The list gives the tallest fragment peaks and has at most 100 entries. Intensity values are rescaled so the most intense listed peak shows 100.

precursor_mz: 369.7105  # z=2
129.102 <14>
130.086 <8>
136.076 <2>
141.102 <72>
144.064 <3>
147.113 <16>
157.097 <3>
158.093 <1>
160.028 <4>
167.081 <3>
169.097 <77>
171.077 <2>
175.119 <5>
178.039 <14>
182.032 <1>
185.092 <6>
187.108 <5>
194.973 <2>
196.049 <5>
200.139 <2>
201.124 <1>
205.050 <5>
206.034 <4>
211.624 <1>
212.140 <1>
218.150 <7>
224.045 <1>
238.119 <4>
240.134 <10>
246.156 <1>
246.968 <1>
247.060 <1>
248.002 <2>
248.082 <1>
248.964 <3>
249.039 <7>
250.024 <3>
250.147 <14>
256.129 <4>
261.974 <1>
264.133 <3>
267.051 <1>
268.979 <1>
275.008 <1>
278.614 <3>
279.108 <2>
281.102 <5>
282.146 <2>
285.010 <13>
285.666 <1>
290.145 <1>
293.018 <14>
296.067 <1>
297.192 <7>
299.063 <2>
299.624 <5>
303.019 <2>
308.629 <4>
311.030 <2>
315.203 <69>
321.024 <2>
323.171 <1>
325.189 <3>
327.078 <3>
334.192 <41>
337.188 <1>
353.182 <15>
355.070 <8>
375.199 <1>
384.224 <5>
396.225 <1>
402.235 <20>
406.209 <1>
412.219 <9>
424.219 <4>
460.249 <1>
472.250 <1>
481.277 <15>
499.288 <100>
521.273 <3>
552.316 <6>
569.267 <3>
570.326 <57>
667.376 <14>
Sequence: APAPSPAK
ID confidence: 0.99
PTMs: none
Molecular formula: C33H55N9O10
Calculated monoisotopic mass: 737.4072 Da
Error: -1.0 ppm
Backbone bonds with an ion: 7 of 7
Organism: Homo sapiens
Measured neutral mass: 737.406 Da
Fragment matches: y1-18 at 129.102 | y1-17 at 130.086 | a2 at 141.102 | y1 at 147.113 | internal PS-28 at 157.097 | internal PS-18 at 167.081 | b2 at 169.097 | internal PS at 185.092 | y2-18 at 200.139 | y2-17 at 201.124 | a3 at 212.140 | y2 at 218.150 | internal APS-18 at 238.119 | b3 at 240.134 | y5^2 at 250.147 | internal APS at 256.129 | internal PSP-18 at 264.133 | internal PSP at 282.146 | y6^2 at 285.666 | y3-18 at 297.192 | y3 at 315.203 | y7-18^2 at 325.189 | y7^2 at 334.192 | b4 at 337.188 | internal PAPS at 353.182 | y4-18 at 384.224 | a5 at 396.225 | y4 at 402.235 | b5-18 at 406.209 | b5 at 424.219 | y5-18 at 481.277 | y5 at 499.288 | b6 at 521.273 | y6-18 at 552.316 | y6 at 570.326 | y7 at 667.376

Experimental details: This sample is of Homo sapiens origin. For digestion, trypsin was used. Instrument used: Q Exactive. Fragmentation used: HCD.